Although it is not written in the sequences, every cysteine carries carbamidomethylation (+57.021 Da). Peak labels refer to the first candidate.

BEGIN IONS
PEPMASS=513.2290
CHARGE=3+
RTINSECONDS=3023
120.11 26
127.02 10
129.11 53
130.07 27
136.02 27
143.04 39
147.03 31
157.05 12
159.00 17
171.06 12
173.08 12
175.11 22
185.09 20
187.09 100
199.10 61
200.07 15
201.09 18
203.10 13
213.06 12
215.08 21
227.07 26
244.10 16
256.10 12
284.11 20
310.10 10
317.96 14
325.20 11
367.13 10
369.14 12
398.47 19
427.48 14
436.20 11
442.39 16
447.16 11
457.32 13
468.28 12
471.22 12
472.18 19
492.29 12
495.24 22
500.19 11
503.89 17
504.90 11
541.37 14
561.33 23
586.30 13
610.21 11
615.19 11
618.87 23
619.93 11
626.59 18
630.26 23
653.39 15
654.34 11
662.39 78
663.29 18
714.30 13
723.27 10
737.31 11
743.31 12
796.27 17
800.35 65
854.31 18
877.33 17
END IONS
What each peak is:
  147.03 y1
  310.10 y2
  457.32 y3
  586.30 y4
  714.30 y5
  877.33 y6
  503.89 y7^2
  561.33 y8^2
  618.87 y9^2
  662.39 y10^2
  215.08 b2
  541.37 b9^2
  129.11 y1-H2O
  284.11 b3-H2O
  187.09 a2
  120.11 imm. F
  136.02 imm. Y
Peptide candidates: {"DVSDDEYKEFYK": "almost certain"}
Chemical formula: C69H96N14O26 | Calculated monoisotopic mass: 1536.6620 Da | Precursor error: +2.0 ppm | Matched intensity: 38% | Bonds covered: 10 of 11 | Protein's organism: Exaiptasia diaphana | Measured neutral mass: 1536.665 Da | Residues whose order the peaks leave open: D1-V2

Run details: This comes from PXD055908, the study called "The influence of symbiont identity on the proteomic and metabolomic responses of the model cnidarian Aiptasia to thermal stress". Sample origin: Exaiptasia diaphana. Recorded for this sample: material: host tissue fraction (symbionts removed). The proteins were cleaved with trypsin. MS/MS on Orbitrap Fusion Lumos, fragmentation by HCD. Fragments were measured at unit resolution, so match them within 0.5 m/z.